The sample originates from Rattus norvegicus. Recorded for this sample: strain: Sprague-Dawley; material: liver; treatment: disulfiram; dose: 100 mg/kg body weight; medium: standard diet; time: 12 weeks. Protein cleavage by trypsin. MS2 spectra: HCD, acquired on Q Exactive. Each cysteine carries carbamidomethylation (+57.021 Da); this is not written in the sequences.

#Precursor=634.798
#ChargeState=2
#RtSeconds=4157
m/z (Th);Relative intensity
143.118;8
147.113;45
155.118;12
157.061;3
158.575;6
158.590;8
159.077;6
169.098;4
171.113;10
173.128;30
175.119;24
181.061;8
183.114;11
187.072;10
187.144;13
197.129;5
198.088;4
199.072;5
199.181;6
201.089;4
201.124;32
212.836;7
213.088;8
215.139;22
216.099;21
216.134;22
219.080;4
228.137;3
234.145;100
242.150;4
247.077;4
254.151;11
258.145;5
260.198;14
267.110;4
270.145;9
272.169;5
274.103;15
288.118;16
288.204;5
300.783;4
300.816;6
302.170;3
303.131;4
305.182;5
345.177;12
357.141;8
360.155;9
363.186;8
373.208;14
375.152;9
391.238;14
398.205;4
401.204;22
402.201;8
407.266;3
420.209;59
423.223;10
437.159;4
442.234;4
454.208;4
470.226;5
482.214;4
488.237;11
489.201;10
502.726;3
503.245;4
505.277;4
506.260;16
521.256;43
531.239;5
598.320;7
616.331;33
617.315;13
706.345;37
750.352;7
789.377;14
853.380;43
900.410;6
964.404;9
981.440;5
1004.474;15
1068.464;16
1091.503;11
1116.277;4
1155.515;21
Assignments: 147.113 y1, 260.198 y2, 391.238 y3, 506.260 y4, 706.345 y6, 853.380 y7, 981.440 y8, 1068.464 y9, 1155.515 y10, 201.124 b2, 789.377 y7-CH4SO, 964.404 y8-NH3, 482.214 y8-H2O++, 1004.474 y9-CH4SO, 1091.503 y10-CH4SO, 183.114 b2-H2O, 270.145 b3-H2O, 398.205 b4-H2O, 173.128 a2, 303.131 internal SSQ, 489.201 internal EDML
Leading candidate: LSSQM[+15.9949]AEDMLK [99%]
Molecular formula: C51H89N13O20S2
Monoisotopic mass: 1267.5788 Da
Backbone bonds with an ion: 9 of 10
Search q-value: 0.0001
Protein's organism: Rattus norvegicus
Residues the ladder does not order: A6-E7